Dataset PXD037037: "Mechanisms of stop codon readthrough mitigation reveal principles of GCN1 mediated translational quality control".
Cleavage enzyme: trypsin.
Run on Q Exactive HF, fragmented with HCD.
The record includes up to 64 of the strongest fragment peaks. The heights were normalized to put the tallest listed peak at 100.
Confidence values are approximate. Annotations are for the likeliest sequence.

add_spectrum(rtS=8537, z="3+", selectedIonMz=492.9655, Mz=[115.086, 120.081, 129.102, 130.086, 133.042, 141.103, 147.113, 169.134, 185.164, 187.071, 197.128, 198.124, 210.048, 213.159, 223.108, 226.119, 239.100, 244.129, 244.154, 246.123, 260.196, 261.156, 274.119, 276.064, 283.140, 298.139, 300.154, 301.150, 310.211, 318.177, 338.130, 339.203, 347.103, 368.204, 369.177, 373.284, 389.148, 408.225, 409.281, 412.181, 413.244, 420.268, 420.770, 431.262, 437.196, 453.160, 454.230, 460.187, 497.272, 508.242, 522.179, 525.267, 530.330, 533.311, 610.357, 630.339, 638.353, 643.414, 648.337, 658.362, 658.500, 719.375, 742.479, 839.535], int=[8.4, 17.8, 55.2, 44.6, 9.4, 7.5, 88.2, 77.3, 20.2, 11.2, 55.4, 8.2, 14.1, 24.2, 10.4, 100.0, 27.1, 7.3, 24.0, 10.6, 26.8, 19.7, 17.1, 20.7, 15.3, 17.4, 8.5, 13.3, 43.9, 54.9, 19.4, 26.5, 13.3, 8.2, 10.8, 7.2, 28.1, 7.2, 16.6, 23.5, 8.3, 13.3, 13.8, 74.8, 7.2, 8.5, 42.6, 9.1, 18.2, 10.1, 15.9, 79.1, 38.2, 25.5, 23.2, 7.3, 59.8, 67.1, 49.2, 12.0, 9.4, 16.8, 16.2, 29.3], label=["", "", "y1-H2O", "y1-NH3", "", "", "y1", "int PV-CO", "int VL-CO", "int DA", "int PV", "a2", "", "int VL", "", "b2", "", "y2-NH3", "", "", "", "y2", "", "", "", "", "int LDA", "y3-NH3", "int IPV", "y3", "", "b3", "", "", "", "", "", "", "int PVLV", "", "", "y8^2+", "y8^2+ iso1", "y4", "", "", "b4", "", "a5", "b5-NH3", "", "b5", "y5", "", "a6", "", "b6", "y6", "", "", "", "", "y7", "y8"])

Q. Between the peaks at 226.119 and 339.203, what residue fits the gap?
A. The step is 113.084; leucine or isoleucine (L/I) has residue mass 113.084 and matches it.

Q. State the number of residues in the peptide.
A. The peptide is 14 residues long.

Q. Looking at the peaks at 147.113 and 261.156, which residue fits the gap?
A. A difference of 114.043 is observed; it matches asparagine (N), residue mass 114.043.

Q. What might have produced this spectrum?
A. PQLDAIPVLVLGNK, probability 0.99

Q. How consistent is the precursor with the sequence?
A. Calculated m/z 492.9643 implies an error of +2.4 ppm.

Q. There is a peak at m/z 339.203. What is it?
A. Peak m/z 339.203 -> b3: the first 3 residues (PQL), charge 1+.

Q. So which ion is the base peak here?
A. m/z 226.119 is due to b2, that is, the first 2 residues (PQ), charge 1+.